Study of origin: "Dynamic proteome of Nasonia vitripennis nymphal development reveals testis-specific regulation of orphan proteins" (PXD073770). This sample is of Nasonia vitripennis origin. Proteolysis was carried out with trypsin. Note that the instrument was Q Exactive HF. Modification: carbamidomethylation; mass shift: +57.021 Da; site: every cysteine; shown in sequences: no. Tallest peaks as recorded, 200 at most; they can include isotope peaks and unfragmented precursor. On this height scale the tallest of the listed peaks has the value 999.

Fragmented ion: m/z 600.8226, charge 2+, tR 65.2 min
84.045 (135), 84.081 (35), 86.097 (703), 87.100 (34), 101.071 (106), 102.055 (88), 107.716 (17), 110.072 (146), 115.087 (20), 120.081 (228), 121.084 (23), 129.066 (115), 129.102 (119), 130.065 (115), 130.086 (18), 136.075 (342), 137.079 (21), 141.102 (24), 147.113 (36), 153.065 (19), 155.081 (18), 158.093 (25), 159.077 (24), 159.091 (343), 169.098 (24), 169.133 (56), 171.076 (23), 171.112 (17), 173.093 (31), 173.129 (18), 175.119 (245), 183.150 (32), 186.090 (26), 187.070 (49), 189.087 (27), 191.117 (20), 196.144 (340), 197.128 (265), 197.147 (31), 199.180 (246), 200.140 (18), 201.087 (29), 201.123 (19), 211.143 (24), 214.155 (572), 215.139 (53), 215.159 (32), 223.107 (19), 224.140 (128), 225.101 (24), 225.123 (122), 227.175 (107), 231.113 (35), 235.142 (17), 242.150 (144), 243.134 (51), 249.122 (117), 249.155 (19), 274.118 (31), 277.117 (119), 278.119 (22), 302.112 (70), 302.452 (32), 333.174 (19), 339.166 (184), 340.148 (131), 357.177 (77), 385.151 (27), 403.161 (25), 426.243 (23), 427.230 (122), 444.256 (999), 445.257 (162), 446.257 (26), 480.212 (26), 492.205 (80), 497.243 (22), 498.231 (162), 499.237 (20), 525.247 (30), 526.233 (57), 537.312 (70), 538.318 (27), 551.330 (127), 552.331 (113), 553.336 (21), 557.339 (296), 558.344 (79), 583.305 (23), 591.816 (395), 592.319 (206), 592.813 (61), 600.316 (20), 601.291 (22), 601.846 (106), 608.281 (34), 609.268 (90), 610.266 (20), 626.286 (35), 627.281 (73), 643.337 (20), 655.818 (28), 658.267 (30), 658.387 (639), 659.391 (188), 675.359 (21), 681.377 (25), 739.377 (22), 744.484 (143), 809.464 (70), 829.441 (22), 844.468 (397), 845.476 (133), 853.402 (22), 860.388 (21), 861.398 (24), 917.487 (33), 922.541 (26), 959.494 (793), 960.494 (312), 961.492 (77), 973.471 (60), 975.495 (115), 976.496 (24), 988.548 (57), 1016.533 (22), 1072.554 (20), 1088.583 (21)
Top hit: QIDWTIPTAR
ID confidence: 99%
Elemental formula: C54H85N15O16; Theoretical neutral mass: 1199.6299 Da; Matched intensity: 64%; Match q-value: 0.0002; Order not fixed by the main ion series: Q1-I2, P7-A9
Fragment ions:
175.119,y1
444.256,y4
557.339,y5
658.387,y6
844.468,y7
959.494,y8
242.150,b2
357.177,b3
158.093,y1-NH3
426.243,y4-H2O
427.230,y4-NH3
224.140,b2-H2O
225.123,b2-NH3
339.166,b3-H2O
340.148,b3-NH3
525.247,b4-H2O
526.233,b4-NH3
627.281,b5-NH3
739.377,b6-H2O
101.071,a1
214.155,a2
591.816,precursor-H2O^2
155.081,internal TA-H2O
173.093,internal TA
183.150,internal IP-CO
197.128,internal TI-H2O
211.143,internal IP
215.139,internal TI
274.118,internal DW-CO
302.112,internal DW
385.151,internal DWT-H2O
403.161,internal DWT
84.045,imm. Q-NH3
86.097,imm. L/I
159.091,imm. W
87.100,imm. L/I+i
215.159,a2+i
445.257,y4+i
446.257,y4+2i
558.344,y5+i
592.319,precursor-H2O^2+i
659.391,y6+i
845.476,y7+i
960.494,y8+i
961.492,y8+2i